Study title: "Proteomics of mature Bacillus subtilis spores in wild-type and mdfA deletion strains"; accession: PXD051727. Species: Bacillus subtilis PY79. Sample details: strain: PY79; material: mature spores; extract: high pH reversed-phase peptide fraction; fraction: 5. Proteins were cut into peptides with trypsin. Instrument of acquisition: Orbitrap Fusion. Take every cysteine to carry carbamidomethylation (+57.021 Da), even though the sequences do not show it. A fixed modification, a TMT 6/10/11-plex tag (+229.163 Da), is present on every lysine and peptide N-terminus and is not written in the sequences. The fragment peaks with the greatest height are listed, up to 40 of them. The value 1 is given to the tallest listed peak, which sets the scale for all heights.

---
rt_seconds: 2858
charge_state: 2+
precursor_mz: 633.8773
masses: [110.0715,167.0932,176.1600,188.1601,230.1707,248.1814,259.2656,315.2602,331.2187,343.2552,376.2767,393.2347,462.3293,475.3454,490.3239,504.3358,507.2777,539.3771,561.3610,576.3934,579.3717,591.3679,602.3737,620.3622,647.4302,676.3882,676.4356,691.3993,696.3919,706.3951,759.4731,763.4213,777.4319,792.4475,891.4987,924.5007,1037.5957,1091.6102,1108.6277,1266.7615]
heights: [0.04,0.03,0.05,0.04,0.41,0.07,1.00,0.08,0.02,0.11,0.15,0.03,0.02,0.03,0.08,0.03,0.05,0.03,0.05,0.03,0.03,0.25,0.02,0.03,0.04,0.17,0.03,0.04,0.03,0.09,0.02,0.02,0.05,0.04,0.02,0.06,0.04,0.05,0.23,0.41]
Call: LFAN(+0.98)SQK
Posterior probability: 0.99
Formula: C52[13C]8H97N11[15N]2O16
Bonds covered: 6 of 6
Organism: Bacillus subtilis
Residues whose order the peaks leave open: none
Annotated peaks:
376.2767  y1
504.3358  y2
591.3679  y3
706.3951  y4
777.4319  y5
924.5007  y6
343.2552  b1
490.3239  b2
561.3610  b3
676.3882  b4
763.4213  b5
315.2602  a1
462.3293  a2
230.1707  intact tag